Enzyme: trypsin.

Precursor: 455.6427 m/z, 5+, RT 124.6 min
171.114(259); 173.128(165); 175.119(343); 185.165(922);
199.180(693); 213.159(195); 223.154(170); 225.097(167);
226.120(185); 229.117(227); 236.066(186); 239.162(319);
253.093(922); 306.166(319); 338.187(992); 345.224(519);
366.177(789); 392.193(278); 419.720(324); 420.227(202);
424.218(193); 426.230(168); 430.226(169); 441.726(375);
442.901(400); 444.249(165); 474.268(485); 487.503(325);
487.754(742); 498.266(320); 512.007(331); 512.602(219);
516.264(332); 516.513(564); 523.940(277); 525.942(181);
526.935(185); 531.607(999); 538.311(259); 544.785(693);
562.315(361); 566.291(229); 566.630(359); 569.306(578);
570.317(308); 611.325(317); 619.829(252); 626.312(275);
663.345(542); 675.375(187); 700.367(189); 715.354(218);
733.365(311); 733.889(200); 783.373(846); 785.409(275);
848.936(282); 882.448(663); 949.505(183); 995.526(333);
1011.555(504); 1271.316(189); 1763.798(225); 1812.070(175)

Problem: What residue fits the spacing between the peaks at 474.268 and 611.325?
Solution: Delta = 137.057; match: histidine (H) (residue mass 137.059).

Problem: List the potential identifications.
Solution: VIDHIGAGSVSDKLVGDHEAVR
Assignment confidence: near certain, 99%

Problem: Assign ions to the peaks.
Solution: y1 = 175.119, y3 = 345.224, y4 = 474.268, y5 = 611.325, y5(2+) = 306.166, y7 = 783.373, y7(2+) = 392.193, y8 = 882.448, y8(2+) = 441.726, y9 = 995.526, y9(2+) = 498.266, y10(2+) = 562.315, y11(2+) = 619.829, y12(2+) = 663.345, y17(2+) = 848.936, y17(3+) = 566.291, b2 = 213.159, b10 = 949.505, a2 = 185.165, int. IDH = 366.177, int. SDKL = 444.249, y17(3+) 13C = 566.630